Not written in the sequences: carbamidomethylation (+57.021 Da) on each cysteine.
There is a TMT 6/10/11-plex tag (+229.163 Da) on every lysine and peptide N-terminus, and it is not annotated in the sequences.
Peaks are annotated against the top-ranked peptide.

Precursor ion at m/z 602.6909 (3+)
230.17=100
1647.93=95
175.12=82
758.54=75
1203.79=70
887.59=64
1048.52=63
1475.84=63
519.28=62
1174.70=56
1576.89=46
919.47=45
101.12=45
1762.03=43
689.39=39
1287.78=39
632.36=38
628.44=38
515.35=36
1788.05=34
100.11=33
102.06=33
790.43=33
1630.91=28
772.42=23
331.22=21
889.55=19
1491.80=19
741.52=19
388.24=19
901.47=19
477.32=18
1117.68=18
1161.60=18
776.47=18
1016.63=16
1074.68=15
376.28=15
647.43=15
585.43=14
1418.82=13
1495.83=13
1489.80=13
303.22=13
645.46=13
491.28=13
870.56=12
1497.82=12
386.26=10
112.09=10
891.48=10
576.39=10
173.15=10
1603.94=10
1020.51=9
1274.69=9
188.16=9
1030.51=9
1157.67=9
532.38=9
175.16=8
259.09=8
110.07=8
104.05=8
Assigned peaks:
175.12 → y_1
532.38 → y_2
645.46 → y_3
758.54 → y_4
887.59 → y_5
1016.63 → y_6
1117.68 → y_7
1174.70 → y_8
1287.78 → y_9
1418.82 → y_10
1475.84 → y_11
331.22 → b_1
388.24 → b_2
519.28 → b_3
632.36 → b_4
689.39 → b_5
790.43 → b_6
919.47 → b_7
1048.52 → b_8
1161.60 → b_9
1274.69 → b_10
515.35 → y_2-NH3
628.44 → y_3-NH3
741.52 → y_4-NH3
870.56 → y_5-NH3
1157.67 → y_8-NH3
772.42 → b_6-H2O
901.47 → b_7-H2O
1030.51 → b_8-H2O
303.22 → a_1
491.28 → a_3
891.48 → a_7
259.09 → EE internal
102.06 → E immonium
104.05 → M immonium
112.09 → R-NH3 immonium
230.17 → intact tag
Putative IDs:
1. TGMLGTEEIIKR 0.99
Mods: only the fixed ones
Theoretical neutral mass: 1805.0487 Da
Precursor error: +1.2 ppm
Explained intensity: 64%
Bond coverage: 11 of 11
Measured neutral mass: 1805.051 Da

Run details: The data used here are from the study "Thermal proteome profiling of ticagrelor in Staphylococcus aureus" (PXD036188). The sample comes from Staphylococcus aureus. Experimental condition: tmt mix: ticagrelor doses and temperatures (2D thermal proteome profiling). Proteolysis was carried out with trypsin. The peptides were measured on Q Exactive.